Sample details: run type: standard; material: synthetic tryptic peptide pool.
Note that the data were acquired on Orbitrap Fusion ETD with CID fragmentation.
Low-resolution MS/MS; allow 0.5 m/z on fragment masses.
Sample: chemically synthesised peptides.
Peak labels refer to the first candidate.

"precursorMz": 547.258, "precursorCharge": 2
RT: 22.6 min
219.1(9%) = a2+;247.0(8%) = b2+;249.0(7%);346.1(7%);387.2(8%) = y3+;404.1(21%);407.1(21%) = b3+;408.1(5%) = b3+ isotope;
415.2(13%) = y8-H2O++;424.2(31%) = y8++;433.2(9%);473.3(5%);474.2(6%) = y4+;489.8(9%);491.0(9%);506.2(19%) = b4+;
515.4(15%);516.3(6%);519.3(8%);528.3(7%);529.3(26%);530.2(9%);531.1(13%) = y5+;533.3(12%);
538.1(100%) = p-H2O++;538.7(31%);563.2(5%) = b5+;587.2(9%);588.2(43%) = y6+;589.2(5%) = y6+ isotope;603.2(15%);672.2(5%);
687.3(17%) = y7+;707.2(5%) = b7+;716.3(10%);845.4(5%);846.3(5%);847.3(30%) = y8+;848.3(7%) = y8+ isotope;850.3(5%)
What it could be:
1) FVC[Carbamidomethyl]VGGSPN[Deamidated]R | very likely, 95%
Mods: carbamidomethylation on C3 and deamidation on N9
Monoisotopic mass: 1092.5022 Da
Explained intensity: 59%
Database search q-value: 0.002